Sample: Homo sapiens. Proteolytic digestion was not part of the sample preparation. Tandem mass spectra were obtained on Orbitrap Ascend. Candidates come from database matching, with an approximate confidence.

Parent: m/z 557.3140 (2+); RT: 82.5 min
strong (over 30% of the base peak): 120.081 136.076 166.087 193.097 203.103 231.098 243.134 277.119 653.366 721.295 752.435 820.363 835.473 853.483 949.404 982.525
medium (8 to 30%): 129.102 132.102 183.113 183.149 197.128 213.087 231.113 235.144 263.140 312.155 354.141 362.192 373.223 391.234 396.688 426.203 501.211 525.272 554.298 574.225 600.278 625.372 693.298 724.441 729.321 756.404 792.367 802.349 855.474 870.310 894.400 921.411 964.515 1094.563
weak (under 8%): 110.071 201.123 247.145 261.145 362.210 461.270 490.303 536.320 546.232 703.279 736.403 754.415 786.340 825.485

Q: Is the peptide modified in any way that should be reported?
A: Nope.

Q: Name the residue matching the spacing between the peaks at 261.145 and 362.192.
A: The distance between the peaks is 101.047, which fits the residue mass of threonine (T), 101.048.

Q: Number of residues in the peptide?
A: Length: 9 residues.

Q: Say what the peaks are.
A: 132.102 y1 +L, 261.145 y2 +E, 362.192 y3 +T, 391.234 b3 +KYV, 554.298 b4 +Y, 653.366 b5 +V, 752.435 b6 +V, 853.483 b7 +T, 982.525 b8 +E, 243.134 y2-H2O, 373.223 b3-H2O, 835.473 b7-H2O, 964.515 b8-H2O, 625.372 a5, 724.441 a6, 825.485 a7, 183.113 internal VT-H2O, 201.123 internal VT, 203.103 internal TE-CO, 213.087 internal TE-H2O, 231.098 internal TE, 235.144 internal YV-CO, 263.140 internal YV, 362.210 internal VYV, 426.203 internal YVY, 525.272 internal YVYV, 136.076 Y immonium

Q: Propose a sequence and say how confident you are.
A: KYVYVVTEL
How sure: almost certain

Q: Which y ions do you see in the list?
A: y1, y2 and y3.

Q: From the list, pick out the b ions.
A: b3, b4, b5, b6, b7 and b8.

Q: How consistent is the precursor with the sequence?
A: The theoretical m/z is 557.3132, which gives an error of +1.5 ppm.

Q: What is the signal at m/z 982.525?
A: m/z 982.525 is assigned as b8, that is, the first 8 residues (KYVYVVTE), charge 1+.